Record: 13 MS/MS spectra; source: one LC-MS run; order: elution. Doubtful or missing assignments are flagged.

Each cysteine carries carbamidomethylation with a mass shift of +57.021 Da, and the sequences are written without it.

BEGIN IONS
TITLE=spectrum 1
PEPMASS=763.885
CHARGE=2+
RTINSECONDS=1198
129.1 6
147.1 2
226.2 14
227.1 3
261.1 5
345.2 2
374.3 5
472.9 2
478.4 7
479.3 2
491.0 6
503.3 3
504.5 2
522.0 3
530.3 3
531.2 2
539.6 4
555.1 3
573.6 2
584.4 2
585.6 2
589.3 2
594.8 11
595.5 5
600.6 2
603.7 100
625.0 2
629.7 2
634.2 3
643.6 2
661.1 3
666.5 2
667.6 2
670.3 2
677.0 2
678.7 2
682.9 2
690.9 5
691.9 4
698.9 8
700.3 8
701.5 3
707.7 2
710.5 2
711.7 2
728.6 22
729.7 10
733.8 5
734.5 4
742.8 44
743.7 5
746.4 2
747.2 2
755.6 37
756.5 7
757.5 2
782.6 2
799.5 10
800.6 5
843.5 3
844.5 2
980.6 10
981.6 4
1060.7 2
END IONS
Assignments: 261.1 -> y2 | 374.3 -> y3 | 491.0 -> y8++ | 503.3 -> y4 | 530.3 -> b4-NH3 | 594.8 -> y10-H2O++ or y10-NH3++ | 603.7 -> y10++ | 661.1 -> y11++ | 710.5 -> y6-H2O | 728.6 -> y6 | 729.7 -> y6 iso1 | 799.5 -> b6 | 800.6 -> b6 iso1 | 843.5 -> y7 | 980.6 -> y8 | 981.6 -> y8 iso1
Proposed peptide: (carb)-YDPKHDPKELNK (prob. 0.85)
Modified residues: carbamylation on the N-terminus; Cleavages seen: 8 of 11; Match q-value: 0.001; Measured neutral mass: 1525.755 Da; Order not fixed by the main ion series: P3-K4, P7-K8, N11-K12

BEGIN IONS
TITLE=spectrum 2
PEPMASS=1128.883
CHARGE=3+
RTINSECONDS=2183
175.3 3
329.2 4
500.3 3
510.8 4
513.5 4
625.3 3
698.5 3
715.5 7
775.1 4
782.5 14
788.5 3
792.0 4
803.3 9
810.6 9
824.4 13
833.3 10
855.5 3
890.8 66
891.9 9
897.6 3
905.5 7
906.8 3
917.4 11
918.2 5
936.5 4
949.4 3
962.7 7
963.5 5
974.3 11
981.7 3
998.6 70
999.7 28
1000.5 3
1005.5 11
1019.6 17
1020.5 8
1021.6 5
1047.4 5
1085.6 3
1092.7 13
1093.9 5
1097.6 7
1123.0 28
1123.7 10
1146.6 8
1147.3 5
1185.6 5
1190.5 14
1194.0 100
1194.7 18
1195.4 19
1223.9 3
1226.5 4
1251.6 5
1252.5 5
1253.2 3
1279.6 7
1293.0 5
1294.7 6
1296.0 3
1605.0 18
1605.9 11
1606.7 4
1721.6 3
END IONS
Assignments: 175.3 -> y1 | 329.2 -> y3 | 500.3 -> b4 | 625.3 -> y7 | 715.5 -> b6 | 803.3 -> y17++ | 810.6 -> y9 | 833.3 -> b16++ | 890.8 -> b17++ or y28+++ | 974.3 -> y20++ | 981.7 -> b9-NH3 | 998.6 -> b9 | 999.7 -> b9 iso1 | 1019.6 -> b31+++ | 1092.7 -> y12 | 1146.6 -> b22++ | 1194.0 -> y25++ | 1195.4 -> b23++ | 1223.9 -> b12 | 1252.5 -> b24++ | 1293.0 -> y14 | 1605.0 -> y17 | 1605.9 -> y17 iso1
Proposed peptide: SRQQSQPADPGAVDKVDPNTAEPNAGQPGAAPGR picked at isotope +1 (prob. 0.45); SRQQSQPADPGAVDKVDPN(deam)TAEPNAGQPGAAPGR (prob. 0.35)
Measured neutral mass: 3383.627 Da (M+1 peak)

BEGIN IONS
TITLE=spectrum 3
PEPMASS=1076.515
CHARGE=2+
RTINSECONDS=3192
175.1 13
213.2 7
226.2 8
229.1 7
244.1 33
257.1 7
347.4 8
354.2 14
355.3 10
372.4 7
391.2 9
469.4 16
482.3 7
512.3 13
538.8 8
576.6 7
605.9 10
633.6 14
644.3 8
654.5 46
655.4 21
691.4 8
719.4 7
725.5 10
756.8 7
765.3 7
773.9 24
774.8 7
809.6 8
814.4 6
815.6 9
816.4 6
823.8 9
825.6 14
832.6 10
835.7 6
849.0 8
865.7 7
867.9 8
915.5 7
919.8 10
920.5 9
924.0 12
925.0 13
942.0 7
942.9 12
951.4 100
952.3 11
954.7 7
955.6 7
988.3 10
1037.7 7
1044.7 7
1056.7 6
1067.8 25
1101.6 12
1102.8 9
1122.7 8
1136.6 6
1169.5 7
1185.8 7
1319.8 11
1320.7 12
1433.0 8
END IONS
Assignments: 226.2 -> y2-H2O | 244.1 -> y2 | 372.4 -> y3 | 482.3 -> y4-H2O | 654.5 -> y6 | 655.4 -> y6 iso1 | 691.4 -> a7 | 719.4 -> b7 | 725.5 -> y7 | 814.4 -> b8-H2O | 815.6 -> b8-NH3 | 816.4 -> b8-NH3 iso1 | 832.6 -> b8 | 835.7 -> y8-H2O | 951.4 -> y18++ | 954.7 -> y9 | 1101.6 -> y10 | 1102.8 -> y10 iso1 | 1319.8 -> y12 | 1320.7 -> y12 iso1 | 1433.0 -> y13
Proposed peptide: YSPAGQDIAFM(ox)TQAPGQQPK picked at isotope +1 (prob. 0.99)
Modified residues: oxidation on M11; Cleavages seen: 9 of 19; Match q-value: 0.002; Measured neutral mass: 2151.015 Da (M+1 peak); Order not fixed by the main ion series: Y1-S2, P3-D7, A9-F10, T12-Q13, P15-Q17, P19-K20

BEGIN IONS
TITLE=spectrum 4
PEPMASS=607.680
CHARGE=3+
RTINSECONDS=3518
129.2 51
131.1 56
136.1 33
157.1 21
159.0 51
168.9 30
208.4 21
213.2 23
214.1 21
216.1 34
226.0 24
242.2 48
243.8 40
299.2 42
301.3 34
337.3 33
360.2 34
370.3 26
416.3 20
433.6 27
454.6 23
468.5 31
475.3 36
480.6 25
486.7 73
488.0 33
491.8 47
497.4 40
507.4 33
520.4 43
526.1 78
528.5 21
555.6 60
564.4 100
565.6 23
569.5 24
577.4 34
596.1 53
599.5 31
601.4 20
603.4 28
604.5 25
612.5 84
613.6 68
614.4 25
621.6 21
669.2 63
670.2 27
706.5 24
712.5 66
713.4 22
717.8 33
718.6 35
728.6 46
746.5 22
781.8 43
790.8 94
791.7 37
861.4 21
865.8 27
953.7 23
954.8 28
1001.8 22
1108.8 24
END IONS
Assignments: 157.1 -> y1-H2O | 242.2 -> b2 | 299.2 -> b3 | 433.6 -> y7++ | 497.4 -> y8++ | 612.5 -> y10++ | 669.2 -> y11++ | 712.5 -> y12++ | 717.8 -> b13++ | 728.6 -> y6 | 790.8 -> y14++ | 865.8 -> y7 | 1108.8 -> y9
Proposed peptide: LQGVSIN(deam)DKHIEVIVR (prob. 0.98)
Modified residues: deamidation on N7; Cleavages seen: 10 of 15; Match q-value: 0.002; Measured neutral mass: 1820.018 Da; Order not fixed by the main ion series: L1-Q2, I11-V13, I14-R16

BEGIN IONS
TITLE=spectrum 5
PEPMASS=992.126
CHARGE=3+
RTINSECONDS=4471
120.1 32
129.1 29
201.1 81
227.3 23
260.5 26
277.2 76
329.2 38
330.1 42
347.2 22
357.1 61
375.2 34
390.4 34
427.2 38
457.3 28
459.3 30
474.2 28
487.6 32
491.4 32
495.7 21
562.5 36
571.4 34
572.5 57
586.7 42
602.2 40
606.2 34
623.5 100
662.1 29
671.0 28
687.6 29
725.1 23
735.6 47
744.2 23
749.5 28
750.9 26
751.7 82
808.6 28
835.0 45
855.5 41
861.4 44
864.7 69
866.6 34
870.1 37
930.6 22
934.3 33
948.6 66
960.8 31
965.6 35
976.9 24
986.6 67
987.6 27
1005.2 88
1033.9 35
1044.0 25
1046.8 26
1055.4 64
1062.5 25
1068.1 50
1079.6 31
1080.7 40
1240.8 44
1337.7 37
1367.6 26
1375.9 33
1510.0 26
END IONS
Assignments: 120.1 -> immonium F | 129.1 -> y1-H2O | 474.2 -> y4-NH3 | 491.4 -> y4 | 602.2 -> b10++ | 725.1 -> b6 | 735.6 -> y13++ or y6 | 866.6 -> y7 | 870.1 -> b14++ | 965.6 -> y8 | 1005.2 -> b17++ | 1062.5 -> y9-NH3 | 1079.6 -> y9
Proposed peptide: FGYQKTPHDEWDYAGVNVMMLSEQK picked at isotope +1 (prob. 0.90)
Modified residues: none; Cleavages seen: 7 of 24; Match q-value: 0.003; Measured neutral mass: 2973.356 Da (M+1 peak); Order not fixed by the main ion series: F1-T6, P7-E10, W11-A14, G15-V16, M19-L21, S22-K25

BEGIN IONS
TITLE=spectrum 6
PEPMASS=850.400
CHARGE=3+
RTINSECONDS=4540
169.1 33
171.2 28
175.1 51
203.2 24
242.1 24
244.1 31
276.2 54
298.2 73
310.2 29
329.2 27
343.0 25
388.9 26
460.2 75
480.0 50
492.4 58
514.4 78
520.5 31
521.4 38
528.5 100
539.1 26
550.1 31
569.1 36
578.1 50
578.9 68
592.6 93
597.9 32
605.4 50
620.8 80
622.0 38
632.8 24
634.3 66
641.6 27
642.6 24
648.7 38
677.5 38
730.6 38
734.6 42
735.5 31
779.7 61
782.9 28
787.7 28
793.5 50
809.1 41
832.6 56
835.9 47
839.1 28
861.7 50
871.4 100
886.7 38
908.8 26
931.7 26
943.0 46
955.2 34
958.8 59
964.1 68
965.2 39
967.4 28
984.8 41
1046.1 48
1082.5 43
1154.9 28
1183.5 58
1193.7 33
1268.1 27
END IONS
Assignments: 175.1 -> y1 | 329.2 -> y3 | 480.0 -> b8++ | 492.4 -> y4 | 528.5 -> b9++ | 578.1 -> b10++ | 632.8 -> y11-H2O++ | 634.3 -> b11++ | 734.6 -> b13++ | 782.9 -> b14-H2O++ | 787.7 -> y14-H2O++ | 967.4 -> y8 | 1082.5 -> y9 | 1183.5 -> y10
Proposed peptide: AWHETYGLPVLVTN(deam)CSNNYGPR (prob. 0.75); AWHETYGLPVLVTNCSNN(deam)YGPR (prob. 0.20); AWHETYGLPVLVTNCSN(deam)NYGPR (prob. 0.05)
Measured neutral mass: 2548.178 Da

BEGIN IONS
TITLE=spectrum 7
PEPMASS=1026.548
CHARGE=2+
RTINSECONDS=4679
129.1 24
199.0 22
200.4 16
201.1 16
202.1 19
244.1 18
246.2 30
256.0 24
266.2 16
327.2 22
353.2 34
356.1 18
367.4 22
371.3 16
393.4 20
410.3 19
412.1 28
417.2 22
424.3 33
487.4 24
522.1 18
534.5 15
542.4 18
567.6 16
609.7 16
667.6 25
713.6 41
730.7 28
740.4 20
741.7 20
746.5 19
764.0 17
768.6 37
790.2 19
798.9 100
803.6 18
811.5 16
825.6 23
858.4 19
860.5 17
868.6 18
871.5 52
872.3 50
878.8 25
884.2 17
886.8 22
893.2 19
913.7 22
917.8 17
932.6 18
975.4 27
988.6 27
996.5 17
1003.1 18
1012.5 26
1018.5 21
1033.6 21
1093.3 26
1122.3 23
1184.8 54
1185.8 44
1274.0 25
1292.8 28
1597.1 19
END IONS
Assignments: 246.2 -> y2 | 327.2 -> y3-H2O | 353.2 -> b4-NH3 | 713.6 -> y7 | 740.4 -> b8 | 798.9 -> y16++ | 860.5 -> y8 | 868.6 -> b10 | 988.6 -> y9 | 1184.8 -> y11 | 1185.8 -> y11 iso1
Proposed peptide: IAGQSPAN(deam)GAPVQFPLSAVAR (prob. 0.70); IAGQ(deam)SPANGAPVQFPLSAVAR (prob. 0.15)
Measured neutral mass: 2051.081 Da

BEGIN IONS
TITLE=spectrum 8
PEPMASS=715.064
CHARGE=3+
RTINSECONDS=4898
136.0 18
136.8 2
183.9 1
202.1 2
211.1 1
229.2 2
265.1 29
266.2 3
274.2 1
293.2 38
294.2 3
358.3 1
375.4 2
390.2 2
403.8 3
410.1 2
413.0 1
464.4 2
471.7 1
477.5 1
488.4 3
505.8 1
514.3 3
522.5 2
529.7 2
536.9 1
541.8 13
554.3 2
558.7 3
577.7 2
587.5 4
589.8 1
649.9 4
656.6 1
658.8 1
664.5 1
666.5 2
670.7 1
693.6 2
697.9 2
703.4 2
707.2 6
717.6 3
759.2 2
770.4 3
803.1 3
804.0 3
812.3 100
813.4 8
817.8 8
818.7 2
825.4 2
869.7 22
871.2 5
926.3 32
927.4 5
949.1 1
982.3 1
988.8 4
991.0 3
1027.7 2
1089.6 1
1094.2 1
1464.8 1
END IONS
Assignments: 136.0 -> immonium Y | 265.1 -> a2 | 293.2 -> b2 | 375.4 -> y3 | 488.4 -> y4 | 514.3 -> y9++ | 541.8 -> y14+++ | 558.7 -> b9++ | 587.5 -> y5 | 707.2 -> y12++ | 803.1 -> y14-H2O++ | 812.3 -> y14++ | 817.8 -> y7 | 818.7 -> y7 iso1 | 869.7 -> y15++ | 926.3 -> y16++ | 988.8 -> b8 | 1027.7 -> y9
Proposed peptide: YEIDPLTRQPLTEVLTVR (prob. 0.99)
Modified residues: none; Cleavages seen: 10 of 17; Measured neutral mass: 2142.170 Da; Order not fixed by the main ion series: Y1-E2, P5-L6, T7-R8, P10-L11, T12-E13, T16-R18

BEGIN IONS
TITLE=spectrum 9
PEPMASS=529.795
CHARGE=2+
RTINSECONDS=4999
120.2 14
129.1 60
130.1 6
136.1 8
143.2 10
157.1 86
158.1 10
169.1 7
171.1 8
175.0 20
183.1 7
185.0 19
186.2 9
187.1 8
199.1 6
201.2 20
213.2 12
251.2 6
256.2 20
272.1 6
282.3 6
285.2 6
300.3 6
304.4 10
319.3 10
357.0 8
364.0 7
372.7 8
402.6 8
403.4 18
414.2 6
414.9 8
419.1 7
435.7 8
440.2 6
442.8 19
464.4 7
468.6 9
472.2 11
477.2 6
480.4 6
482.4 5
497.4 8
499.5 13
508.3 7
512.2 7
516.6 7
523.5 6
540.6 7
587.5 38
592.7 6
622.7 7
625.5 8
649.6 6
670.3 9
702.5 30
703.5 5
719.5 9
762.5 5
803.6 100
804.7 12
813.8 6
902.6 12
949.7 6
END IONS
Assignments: 129.1 -> a1 | 157.1 -> b1 | 175.0 -> y1 | 256.2 -> b2 | 304.4 -> y2 | 403.4 -> y3 | 472.2 -> b4 | 499.5 -> y4-NH3 | 516.6 -> y4 | 587.5 -> y5 | 702.5 -> y6 | 703.5 -> y6 iso1 | 803.6 -> y7 | 804.7 -> y7 iso1 | 902.6 -> y8
Proposed peptide: (carb)-LVTDALVER (prob. 0.85)
Modified residues: carbamylation on the N-terminus; Cleavages seen: 8 of 8; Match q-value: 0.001; Measured neutral mass: 1057.575 Da; Order not fixed by the main ion series: none

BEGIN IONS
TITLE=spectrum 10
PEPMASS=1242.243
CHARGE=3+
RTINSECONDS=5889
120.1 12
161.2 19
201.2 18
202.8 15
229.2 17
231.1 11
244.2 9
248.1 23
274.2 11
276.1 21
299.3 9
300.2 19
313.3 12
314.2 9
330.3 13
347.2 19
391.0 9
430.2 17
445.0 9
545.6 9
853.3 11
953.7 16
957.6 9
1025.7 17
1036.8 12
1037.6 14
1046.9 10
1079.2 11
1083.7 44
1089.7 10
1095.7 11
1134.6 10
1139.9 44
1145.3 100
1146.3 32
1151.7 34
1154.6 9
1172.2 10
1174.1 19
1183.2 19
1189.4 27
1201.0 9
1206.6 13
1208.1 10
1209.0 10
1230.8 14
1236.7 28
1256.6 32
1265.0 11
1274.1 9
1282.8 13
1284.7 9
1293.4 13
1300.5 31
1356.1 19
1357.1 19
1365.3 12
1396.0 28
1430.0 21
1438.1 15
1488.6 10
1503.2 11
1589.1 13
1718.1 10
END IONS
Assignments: 120.1 -> immonium F | 161.2 -> y2 | 248.1 -> a2 | 274.2 -> y3 | 276.1 -> b2 | 347.2 -> b3 | 1083.7 -> y20++ | 1134.6 -> b22-H2O++ or a11 | 1208.1 -> b23++ | 1265.0 -> b24++ | 1300.5 -> b25++ | 1503.2 -> y28++
Proposed peptide: QFAESVGENTVHGSDSADNARLEIAQFFNEADIAA picked at isotope +1 (prob. 0.50); QFAESVGENTVHGSDSADN(deam)ARLEIAQFFNEADIAA (prob. 0.10); QFAESVGEN(deam)TVHGSDSADNARLEIAQFFNEADIAA (prob. 0.10)
Measured neutral mass: 3723.707 Da (M+1 peak)

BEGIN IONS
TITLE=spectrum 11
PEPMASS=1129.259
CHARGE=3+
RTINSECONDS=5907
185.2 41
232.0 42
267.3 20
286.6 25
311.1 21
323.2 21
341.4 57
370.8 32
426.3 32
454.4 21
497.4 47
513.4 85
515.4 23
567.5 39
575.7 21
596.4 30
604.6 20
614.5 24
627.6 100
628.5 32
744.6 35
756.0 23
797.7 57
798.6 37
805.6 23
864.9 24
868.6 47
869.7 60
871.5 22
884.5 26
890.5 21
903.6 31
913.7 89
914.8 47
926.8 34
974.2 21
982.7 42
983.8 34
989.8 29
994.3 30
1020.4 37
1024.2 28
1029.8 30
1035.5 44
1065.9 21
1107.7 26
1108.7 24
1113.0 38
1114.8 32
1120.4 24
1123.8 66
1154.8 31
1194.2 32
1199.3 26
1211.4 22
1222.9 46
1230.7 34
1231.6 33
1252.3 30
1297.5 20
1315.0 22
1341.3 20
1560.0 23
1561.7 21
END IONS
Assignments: 185.2 -> a2 | 232.0 -> y2 | 341.4 -> b3 | 370.8 -> y7++ | 454.4 -> b4 | 513.4 -> y5 | 567.5 -> b5 | 627.6 -> y6 | 628.5 -> y6 iso1 | 797.7 -> y8 | 798.6 -> y8 iso1 | 864.9 -> y18++ | 868.6 -> y9 | 884.5 -> b8 | 913.7 -> y19++ | 982.7 -> y11 | 983.8 -> y11 iso1 | 1230.7 -> y13 or b24++ | 1560.0 -> b15
Proposed peptide: VIQLLGEMPAHALDAPPACAVFTGGAGLNPALGR picked at isotope +1 (prob. 0.90)
Modified residues: only the fixed ones; Cleavages seen: 13 of 33; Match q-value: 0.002; Measured neutral mass: 3384.755 Da (M+1 peak); Order not fixed by the main ion series: V1-Q3, G6-M8, P9-A15, P17-T23, P30-L32, G33-R34

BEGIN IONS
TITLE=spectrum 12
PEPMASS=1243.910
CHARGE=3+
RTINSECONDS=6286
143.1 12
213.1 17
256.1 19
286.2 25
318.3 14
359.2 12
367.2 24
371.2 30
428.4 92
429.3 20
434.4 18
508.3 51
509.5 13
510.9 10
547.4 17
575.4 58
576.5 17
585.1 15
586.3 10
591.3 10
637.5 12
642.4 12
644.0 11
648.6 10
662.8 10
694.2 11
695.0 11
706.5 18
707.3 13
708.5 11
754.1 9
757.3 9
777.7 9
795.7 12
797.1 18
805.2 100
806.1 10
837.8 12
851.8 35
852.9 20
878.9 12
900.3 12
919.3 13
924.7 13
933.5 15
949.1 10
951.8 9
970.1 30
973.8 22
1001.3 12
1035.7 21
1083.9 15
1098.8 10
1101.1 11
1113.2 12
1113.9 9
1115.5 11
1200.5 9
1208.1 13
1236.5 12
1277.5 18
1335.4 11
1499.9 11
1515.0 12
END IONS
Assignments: 143.1 -> b1 | 256.1 -> b2 or y2-H2O | 371.2 -> b3 | 428.4 -> b4 | 429.3 -> b4 iso1 | 508.3 -> y4 | 509.5 -> y4 iso1 | 547.4 -> a5 | 575.4 -> b5 | 576.5 -> b5 iso1 | 637.5 -> y5 | 642.4 -> y11++ | 706.5 -> b6 | 805.2 -> y14++ | 851.8 -> y25+++ | 1098.8 -> y21++ or y9 | 1101.1 -> b23-H2O++
Proposed peptide: (carb)-VIDGFMAQTGDPTGTGSGGSELPDLNAEFNAEPHVR (prob. 0.40)
Measured neutral mass: 3728.708 Da

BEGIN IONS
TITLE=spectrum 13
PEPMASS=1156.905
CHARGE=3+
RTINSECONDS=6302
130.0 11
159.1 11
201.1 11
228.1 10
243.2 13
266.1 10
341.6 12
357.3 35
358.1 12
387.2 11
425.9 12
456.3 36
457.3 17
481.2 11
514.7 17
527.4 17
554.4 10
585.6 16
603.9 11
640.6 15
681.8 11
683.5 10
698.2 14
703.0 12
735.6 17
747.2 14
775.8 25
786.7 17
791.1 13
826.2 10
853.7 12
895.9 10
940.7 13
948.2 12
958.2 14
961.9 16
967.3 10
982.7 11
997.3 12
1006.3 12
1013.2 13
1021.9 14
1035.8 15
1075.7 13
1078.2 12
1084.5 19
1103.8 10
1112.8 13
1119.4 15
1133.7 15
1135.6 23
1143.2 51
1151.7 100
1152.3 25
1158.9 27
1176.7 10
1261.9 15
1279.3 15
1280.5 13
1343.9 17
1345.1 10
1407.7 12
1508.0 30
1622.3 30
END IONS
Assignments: 228.1 -> b2 | 357.3 -> b3 | 358.1 -> b3 iso1 | 456.3 -> b4 | 527.4 -> b5 | 703.0 -> y14++ | 735.6 -> y7 | 1133.7 -> y11 | 1407.7 -> y28++
Proposed peptide: (carb)-ALEVAEEKEAMAQFGSADSGASLGDILGAAFNKK (prob. 0.40)
Measured neutral mass: 3467.693 Da

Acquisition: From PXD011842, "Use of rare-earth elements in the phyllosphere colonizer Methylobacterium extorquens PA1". Taxon: Methylorubrum extorquens PA1. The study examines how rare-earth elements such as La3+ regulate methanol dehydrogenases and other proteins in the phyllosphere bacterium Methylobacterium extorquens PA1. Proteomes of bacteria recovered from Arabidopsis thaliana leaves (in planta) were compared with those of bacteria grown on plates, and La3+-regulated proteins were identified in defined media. Sample conditions: strain: PA1; material: bacterial cells. Protease: trypsin. Fragment spectra were generated by HCD and measured on Orbitrap Fusion. Fragment tolerance: 0.5 m/z.